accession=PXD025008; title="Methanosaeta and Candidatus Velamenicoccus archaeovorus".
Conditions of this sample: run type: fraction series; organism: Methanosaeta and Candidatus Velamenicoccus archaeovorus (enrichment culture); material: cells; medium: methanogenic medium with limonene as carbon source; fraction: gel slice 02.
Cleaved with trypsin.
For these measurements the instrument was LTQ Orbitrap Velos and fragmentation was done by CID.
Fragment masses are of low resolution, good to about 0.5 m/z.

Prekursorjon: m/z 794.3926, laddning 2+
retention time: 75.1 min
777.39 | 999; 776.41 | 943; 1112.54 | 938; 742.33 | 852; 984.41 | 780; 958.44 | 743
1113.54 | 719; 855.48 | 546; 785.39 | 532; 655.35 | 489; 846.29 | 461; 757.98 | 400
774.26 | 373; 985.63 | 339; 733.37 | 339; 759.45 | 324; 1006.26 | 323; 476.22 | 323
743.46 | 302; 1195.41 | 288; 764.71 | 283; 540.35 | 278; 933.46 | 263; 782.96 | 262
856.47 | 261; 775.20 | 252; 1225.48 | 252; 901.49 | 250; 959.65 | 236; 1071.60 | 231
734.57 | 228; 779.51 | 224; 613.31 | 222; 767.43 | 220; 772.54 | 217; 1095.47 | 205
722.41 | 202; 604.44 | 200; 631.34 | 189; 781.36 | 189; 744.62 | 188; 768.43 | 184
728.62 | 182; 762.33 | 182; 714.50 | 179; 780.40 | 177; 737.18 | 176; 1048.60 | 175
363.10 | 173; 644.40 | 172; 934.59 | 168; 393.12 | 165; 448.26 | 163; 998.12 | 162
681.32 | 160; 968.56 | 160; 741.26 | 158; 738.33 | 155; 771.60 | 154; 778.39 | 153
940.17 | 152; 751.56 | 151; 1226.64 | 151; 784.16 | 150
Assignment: SGFAIQELSDFFAR, 99%
PTMs: none
Chemical formula: C73H106N18O22
Bond coverage: 9 of 13
Fragment annotation:
777.39 | 999 [unassigned]; 776.41 | 943 [unassigned]; 1112.54 | 938 [y9]; 742.33 | 852 [y6]; 984.41 | 780 [y8]; 958.44 | 743 [unassigned]
1113.54 | 719 [y9 iso1]; 855.48 | 546 [y7]; 785.39 | 532 [precursor-H2O^2]; 655.35 | 489 [y5]; 846.29 | 461 [b8]; 757.98 | 400 [unassigned]
774.26 | 373 [unassigned]; 985.63 | 339 [unassigned]; 733.37 | 339 [b7]; 759.45 | 324 [unassigned]; 1006.26 | 323 [unassigned]; 476.22 | 323 [b5]
743.46 | 302 [y6 iso1]; 1195.41 | 288 [b11]; 764.71 | 283 [unassigned]; 540.35 | 278 [y4]; 933.46 | 263 [b9]; 782.96 | 262 [unassigned]
856.47 | 261 [y7 iso1]; 775.20 | 252 [unassigned]; 1225.48 | 252 [y10]; 901.49 | 250 [unassigned]; 959.65 | 236 [unassigned]; 1071.60 | 231 [unassigned]
734.57 | 228 [unassigned]; 779.51 | 224 [unassigned]; 613.31 | 222 [y10^2]; 767.43 | 220 [unassigned]; 772.54 | 217 [unassigned]; 1095.47 | 205 [y9-NH3]
722.41 | 202 [y12^2]; 604.44 | 200 [b6 or y10-H2O^2]; 631.34 | 189 [unassigned]; 781.36 | 189 [unassigned]; 744.62 | 188 [unassigned]; 768.43 | 184 [unassigned]
728.62 | 182 [unassigned]; 762.33 | 182 [unassigned]; 714.50 | 179 [unassigned]; 780.40 | 177 [unassigned]; 737.18 | 176 [unassigned]; 1048.60 | 175 [b10]
363.10 | 173 [b4]; 644.40 | 172 [unassigned]; 934.59 | 168 [b9 iso1]; 393.12 | 165 [y3]; 448.26 | 163 [a5]; 998.12 | 162 [unassigned]
681.32 | 160 [unassigned]; 968.56 | 160 [unassigned]; 741.26 | 158 [unassigned]; 738.33 | 155 [unassigned]; 771.60 | 154 [unassigned]; 778.39 | 153 [unassigned]
940.17 | 152 [unassigned]; 751.56 | 151 [unassigned]; 1226.64 | 151 [y10 iso1]; 784.16 | 150 [unassigned]